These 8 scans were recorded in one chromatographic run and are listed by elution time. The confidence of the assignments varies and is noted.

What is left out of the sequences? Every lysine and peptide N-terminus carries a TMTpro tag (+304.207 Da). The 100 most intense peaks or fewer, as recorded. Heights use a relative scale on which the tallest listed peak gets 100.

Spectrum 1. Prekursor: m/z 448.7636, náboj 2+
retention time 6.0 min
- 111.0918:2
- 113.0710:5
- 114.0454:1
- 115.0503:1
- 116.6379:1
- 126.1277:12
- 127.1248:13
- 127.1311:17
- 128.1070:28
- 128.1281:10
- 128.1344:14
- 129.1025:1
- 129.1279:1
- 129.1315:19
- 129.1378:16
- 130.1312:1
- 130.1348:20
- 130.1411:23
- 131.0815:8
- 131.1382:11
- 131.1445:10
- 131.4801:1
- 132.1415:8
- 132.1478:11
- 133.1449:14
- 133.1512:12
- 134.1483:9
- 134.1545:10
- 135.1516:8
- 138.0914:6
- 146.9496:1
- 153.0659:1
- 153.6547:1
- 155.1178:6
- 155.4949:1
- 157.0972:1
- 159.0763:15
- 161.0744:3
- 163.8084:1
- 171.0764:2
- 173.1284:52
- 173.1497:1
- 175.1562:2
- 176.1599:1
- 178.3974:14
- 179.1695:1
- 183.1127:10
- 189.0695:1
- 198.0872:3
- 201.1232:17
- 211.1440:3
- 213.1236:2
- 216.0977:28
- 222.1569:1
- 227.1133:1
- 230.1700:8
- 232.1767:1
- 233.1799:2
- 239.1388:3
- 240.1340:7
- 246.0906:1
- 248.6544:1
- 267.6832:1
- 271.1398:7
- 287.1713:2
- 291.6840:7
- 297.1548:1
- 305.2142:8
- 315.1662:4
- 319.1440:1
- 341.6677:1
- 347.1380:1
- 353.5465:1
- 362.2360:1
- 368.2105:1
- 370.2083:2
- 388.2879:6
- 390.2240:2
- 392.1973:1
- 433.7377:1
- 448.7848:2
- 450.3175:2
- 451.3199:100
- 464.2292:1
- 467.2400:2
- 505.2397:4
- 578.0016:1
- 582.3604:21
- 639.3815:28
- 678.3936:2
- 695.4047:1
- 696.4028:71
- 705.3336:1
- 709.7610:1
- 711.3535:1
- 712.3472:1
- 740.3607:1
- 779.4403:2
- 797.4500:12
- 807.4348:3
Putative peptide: unassigned

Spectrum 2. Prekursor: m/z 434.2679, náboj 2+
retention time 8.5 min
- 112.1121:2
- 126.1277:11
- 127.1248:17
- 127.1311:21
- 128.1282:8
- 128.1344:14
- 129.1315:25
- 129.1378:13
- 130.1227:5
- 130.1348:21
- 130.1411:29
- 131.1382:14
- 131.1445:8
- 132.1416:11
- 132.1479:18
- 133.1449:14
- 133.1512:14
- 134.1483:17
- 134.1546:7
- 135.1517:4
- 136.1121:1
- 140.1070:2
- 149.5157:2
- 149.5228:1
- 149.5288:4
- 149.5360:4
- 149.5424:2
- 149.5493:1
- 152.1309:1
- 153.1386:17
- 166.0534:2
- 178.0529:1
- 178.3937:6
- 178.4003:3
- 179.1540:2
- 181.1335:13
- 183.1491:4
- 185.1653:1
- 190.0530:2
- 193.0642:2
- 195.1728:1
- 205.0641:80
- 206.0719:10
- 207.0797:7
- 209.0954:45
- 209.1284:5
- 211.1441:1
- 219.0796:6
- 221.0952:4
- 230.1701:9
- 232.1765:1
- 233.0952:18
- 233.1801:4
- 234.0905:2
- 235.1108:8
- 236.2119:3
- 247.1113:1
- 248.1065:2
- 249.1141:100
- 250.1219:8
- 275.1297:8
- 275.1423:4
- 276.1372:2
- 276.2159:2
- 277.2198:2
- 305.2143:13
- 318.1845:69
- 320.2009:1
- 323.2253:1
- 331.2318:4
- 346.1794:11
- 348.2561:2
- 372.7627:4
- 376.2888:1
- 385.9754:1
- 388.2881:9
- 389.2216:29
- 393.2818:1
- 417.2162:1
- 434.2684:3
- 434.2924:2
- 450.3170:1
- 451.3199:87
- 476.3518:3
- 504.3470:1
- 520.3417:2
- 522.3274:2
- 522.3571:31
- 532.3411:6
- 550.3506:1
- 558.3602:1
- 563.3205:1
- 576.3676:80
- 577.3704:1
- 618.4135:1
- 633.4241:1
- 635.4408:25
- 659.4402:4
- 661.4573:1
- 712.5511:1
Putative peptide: unassigned

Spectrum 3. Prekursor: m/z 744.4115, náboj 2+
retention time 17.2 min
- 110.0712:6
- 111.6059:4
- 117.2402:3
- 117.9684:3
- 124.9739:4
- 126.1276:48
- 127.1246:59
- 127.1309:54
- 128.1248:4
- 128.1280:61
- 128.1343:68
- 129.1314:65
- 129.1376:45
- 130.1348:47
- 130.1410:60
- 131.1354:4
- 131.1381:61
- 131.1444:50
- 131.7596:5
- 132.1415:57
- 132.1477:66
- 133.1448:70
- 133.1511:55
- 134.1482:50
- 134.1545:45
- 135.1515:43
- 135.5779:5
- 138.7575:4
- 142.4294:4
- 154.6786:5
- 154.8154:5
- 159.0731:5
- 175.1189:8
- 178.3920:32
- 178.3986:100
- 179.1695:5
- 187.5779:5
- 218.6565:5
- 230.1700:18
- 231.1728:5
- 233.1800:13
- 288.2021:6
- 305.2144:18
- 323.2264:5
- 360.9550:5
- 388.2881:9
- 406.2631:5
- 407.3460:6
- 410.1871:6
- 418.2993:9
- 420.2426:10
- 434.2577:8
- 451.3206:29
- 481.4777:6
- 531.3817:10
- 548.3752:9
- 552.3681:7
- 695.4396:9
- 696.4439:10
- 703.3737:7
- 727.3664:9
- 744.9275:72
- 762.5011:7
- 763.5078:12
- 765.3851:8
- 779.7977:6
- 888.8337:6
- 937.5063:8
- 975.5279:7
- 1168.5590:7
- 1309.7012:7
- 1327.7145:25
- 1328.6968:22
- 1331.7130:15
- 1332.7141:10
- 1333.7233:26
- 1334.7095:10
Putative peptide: no peptide assigned

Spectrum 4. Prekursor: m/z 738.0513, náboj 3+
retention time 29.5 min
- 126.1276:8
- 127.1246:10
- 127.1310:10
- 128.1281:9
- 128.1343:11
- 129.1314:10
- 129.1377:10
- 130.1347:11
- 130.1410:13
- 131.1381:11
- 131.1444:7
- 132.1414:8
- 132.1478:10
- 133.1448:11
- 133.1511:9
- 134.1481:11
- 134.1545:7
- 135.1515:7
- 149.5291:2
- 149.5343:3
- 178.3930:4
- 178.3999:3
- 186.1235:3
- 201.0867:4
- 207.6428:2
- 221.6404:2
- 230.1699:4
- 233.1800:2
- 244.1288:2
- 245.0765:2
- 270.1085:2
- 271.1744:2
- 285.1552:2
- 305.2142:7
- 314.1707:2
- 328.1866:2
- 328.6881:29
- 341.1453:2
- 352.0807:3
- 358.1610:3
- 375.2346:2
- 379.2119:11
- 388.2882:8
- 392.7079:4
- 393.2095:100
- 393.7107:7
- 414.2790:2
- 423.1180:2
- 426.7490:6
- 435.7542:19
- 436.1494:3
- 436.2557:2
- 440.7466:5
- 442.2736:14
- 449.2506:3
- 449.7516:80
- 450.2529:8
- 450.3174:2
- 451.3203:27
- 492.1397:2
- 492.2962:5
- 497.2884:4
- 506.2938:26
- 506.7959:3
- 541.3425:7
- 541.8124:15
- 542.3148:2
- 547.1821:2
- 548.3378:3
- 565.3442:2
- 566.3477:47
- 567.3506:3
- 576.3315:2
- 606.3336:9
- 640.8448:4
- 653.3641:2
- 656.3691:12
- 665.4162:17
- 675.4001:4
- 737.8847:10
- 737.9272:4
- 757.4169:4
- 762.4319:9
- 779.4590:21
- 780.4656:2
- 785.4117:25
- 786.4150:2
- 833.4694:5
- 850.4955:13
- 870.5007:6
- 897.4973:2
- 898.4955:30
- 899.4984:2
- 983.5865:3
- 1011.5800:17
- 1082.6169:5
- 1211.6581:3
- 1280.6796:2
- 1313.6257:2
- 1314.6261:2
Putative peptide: no confident match

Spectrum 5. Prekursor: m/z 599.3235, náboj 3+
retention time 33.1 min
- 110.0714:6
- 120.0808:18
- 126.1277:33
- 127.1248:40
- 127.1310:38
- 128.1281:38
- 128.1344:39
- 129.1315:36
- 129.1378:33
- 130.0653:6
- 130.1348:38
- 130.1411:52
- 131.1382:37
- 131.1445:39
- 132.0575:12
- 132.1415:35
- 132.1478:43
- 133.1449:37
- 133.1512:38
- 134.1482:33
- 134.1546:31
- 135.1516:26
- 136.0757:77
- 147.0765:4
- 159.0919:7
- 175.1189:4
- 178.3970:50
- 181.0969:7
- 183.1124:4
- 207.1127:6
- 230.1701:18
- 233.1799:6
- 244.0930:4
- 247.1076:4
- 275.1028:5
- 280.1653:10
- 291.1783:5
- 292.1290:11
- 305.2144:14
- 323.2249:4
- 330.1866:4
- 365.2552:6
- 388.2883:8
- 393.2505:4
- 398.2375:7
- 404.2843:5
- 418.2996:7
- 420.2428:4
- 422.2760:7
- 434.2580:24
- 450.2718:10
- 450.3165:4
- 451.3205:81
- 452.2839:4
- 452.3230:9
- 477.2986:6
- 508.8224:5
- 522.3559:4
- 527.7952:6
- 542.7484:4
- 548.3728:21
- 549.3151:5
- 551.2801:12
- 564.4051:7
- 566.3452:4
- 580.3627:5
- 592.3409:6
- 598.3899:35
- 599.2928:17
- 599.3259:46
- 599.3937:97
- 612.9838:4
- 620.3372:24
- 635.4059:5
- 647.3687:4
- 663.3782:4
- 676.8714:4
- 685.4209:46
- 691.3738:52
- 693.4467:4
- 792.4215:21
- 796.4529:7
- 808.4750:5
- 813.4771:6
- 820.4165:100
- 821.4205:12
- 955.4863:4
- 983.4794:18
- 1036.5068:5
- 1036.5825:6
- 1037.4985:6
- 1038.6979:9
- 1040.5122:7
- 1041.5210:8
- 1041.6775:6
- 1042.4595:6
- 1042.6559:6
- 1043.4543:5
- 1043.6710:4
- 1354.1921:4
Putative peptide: EWAEYQSFK
Est. probability: 90%
Taxon: Saccharomyces cerevisiae
Peak labels: 120.0808 [Imm-F], 126.1277 [tag reporter], 127.1248 [tag reporter], 127.1310 [tag reporter], 128.1281 [tag reporter], 128.1344 [tag reporter], 129.1315 [tag reporter], 129.1378 [tag reporter], 130.1348 [tag reporter], 130.1411 [tag reporter], 131.1382 [tag reporter], 131.1445 [tag reporter], 132.1415 [tag reporter], 132.1478 [tag reporter], 133.1449 [tag reporter], 133.1512 [tag reporter], 134.1482 [tag reporter], 134.1546 [tag reporter], 135.1516 [tag reporter], 136.0757 [Imm-Y], 159.0919 [Imm-W], 292.1290 [internal-YQ], 305.2144 [cleaved tag], 398.2375 [y4-H2O^2], 434.2580 [b1], 451.3205 [y1], 452.3230 [y1 M+1], 592.3409 [a2], 599.3259 [prec^3], 620.3372 [b2], 663.3782 [a3], 685.4209 [y3], 691.3738 [b3], 792.4215 [a4], 796.4529 [y4-NH3], 813.4771 [y4], 820.4165 [b4], 821.4205 [b4 M+1], 955.4863 [a5], 983.4794 [b5]

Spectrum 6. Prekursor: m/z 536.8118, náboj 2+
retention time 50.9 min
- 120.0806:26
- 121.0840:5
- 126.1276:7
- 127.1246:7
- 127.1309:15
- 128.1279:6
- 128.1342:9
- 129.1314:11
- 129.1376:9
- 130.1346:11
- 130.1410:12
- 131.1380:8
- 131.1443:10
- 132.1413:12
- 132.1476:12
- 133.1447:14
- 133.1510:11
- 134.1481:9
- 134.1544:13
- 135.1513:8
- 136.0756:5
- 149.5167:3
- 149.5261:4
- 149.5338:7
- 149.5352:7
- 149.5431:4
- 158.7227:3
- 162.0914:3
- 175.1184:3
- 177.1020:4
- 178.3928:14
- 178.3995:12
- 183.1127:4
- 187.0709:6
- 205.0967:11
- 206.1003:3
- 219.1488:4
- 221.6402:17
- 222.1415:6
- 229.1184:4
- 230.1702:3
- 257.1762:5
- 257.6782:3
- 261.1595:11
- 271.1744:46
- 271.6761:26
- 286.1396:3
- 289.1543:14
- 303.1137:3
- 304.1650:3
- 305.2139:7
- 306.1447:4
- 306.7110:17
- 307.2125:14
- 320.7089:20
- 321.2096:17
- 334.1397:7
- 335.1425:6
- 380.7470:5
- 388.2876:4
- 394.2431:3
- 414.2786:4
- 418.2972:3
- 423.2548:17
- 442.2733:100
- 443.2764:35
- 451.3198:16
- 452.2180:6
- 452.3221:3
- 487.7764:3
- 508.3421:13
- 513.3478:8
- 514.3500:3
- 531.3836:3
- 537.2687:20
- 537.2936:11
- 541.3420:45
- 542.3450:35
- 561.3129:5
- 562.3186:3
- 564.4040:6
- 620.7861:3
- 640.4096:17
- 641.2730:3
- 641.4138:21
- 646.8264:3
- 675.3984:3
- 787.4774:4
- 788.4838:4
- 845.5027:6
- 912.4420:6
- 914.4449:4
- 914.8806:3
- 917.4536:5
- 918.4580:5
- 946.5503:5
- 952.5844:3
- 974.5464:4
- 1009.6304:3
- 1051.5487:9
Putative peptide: none found

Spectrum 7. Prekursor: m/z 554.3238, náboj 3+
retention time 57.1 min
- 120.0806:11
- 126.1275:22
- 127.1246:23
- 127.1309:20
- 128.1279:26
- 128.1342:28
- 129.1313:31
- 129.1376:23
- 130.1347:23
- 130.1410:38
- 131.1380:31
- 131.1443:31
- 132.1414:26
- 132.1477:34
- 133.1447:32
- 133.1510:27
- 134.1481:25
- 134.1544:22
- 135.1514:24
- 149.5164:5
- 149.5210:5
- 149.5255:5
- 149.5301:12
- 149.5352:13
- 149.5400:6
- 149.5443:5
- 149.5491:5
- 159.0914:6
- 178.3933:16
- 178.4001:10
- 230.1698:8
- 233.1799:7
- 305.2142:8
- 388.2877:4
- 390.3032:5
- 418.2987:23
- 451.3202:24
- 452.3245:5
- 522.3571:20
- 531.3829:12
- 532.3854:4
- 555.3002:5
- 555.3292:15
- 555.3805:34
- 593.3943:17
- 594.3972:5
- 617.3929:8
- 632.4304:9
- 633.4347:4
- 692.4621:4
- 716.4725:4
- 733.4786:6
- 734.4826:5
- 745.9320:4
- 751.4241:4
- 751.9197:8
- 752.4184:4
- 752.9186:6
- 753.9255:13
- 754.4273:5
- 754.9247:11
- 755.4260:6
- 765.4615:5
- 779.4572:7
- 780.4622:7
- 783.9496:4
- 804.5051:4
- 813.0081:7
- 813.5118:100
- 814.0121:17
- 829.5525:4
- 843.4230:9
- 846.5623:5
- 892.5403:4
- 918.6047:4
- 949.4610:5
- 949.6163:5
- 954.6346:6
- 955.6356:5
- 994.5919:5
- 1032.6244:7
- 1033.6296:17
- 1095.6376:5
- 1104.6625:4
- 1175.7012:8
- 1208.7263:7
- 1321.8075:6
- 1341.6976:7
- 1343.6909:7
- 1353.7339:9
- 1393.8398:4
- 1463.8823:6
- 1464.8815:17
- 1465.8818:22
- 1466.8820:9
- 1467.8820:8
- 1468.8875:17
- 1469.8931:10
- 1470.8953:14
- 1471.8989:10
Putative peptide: not identified

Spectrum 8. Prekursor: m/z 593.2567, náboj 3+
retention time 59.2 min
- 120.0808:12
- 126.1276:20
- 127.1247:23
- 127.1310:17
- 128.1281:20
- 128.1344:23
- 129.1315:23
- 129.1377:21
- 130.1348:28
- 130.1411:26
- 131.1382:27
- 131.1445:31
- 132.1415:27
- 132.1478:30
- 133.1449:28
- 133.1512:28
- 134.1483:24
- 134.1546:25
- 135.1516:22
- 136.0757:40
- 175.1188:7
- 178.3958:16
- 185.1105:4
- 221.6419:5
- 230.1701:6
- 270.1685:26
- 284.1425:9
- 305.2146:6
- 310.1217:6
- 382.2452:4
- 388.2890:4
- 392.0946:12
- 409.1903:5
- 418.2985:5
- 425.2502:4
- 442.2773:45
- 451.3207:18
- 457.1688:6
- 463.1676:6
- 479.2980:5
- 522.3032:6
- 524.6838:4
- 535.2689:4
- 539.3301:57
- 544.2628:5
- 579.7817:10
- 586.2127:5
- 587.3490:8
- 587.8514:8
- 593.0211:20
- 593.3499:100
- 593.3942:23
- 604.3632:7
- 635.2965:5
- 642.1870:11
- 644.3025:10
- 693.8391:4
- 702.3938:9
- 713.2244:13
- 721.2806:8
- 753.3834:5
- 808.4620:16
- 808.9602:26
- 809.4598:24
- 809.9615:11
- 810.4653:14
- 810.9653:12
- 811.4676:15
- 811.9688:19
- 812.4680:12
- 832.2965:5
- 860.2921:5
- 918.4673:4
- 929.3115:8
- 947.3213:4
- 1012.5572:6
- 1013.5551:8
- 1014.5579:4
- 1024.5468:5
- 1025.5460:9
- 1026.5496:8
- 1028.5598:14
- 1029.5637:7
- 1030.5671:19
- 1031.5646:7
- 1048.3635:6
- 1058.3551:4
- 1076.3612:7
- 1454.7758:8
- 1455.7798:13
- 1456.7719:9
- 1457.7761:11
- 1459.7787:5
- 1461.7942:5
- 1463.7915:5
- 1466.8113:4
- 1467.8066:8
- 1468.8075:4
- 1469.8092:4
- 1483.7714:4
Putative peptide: not identified

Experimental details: Taxon: Saccharomyces cerevisiae. Cells harvested by centrifugation, rinsed with 20% TCA, digested, TMT-labelled and multiplexed; proteome and phosphopeptide-enriched fractions analysed on Orbitrap Fusion Lumos and Orbitrap Eclipse. Experimental condition: strain: W303; material: cells; genotype: wild type; medium: YEPD (yeast extract, peptone, glucose); method: TMT isobaric labelling. For digestion, trypsin was used. Fragment ions were generated by HCD.